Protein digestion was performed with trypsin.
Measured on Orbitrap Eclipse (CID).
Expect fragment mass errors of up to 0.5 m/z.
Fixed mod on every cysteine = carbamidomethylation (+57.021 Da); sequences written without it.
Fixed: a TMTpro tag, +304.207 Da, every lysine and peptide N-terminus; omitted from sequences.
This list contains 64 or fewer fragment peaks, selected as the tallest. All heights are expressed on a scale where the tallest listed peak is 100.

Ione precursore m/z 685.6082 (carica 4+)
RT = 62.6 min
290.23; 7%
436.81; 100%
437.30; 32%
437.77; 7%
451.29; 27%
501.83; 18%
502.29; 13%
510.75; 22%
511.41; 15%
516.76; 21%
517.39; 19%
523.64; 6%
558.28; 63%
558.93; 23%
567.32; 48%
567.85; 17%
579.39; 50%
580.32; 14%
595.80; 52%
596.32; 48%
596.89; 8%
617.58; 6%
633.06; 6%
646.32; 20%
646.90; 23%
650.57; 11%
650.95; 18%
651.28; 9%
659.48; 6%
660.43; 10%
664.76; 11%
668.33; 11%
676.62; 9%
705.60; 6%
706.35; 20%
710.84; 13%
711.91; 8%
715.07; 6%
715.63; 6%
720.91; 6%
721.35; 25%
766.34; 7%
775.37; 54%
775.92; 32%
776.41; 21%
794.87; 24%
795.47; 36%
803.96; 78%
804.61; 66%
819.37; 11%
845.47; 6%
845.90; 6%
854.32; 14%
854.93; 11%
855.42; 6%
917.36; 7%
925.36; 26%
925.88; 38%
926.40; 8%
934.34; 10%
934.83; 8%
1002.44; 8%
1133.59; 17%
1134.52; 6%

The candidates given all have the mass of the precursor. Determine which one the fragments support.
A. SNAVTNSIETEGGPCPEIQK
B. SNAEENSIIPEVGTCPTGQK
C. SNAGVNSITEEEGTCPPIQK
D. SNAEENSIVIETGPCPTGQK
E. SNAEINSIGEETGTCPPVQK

E, namely SNAEINSIGEETGTCPPVQK.

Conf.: confident
Peak labels: y5++ 436.81, y12++ or b13++ 803.96, y8++ or b9++ 595.80, y2 579.39, y7++ or b8++ 567.32, y1 451.29, b15-H2O++ 925.36, b13-H2O++ or y12-H2O++ 794.87, y6++ 516.76, b4 706.35, y9++ 646.32, y7 or b8 1133.59, b14++ 854.32, y2 isotope 580.32, y10++ 710.84, b5 819.37, b15++ 934.34, b10++ or y3-H2O 660.43, b10-H2O++ 651.28, b7-H2O 1002.44, y2++ 290.23, b14-H2O++ 845.47